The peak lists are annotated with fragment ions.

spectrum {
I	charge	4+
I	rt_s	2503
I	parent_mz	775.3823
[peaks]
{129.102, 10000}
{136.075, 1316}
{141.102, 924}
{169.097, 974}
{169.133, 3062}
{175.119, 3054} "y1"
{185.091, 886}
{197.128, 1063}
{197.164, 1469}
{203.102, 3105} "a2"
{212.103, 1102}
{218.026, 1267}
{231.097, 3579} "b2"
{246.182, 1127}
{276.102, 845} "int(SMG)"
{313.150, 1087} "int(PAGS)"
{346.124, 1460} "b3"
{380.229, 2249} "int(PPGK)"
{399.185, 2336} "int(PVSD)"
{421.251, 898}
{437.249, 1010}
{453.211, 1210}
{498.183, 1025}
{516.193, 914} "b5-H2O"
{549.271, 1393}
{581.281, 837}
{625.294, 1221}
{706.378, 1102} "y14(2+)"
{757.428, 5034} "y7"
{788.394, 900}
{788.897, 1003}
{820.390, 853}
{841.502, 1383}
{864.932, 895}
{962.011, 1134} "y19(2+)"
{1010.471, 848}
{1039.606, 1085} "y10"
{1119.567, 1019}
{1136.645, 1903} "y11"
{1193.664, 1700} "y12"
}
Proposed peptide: TEDSTPAGSGTATPVSDISMGPPGKPASAQKR
Probability: 0.90
Formula: C128H212N38O49S | Calculated mass: 3097.4986 Da | Precursor mass error: +0.5 ppm | Intensity explained: 45% | Bond coverage: 9 of 31 | Precursor neutral mass: 3097.500 Da | Peptide ends: one end was not made by the enzyme | Stretches of unproven order: T1-E2, S4-T13, P14-I18, S19-M20, P23-K25, P26-K31

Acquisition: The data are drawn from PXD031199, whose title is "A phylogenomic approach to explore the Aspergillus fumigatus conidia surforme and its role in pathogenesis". Sample details: material: conidial surface peptides (trypsin shaving); medium: potato dextrose agar. Cleaved with trypsin. The experiment used Q Exactive HF as its mass spectrometer.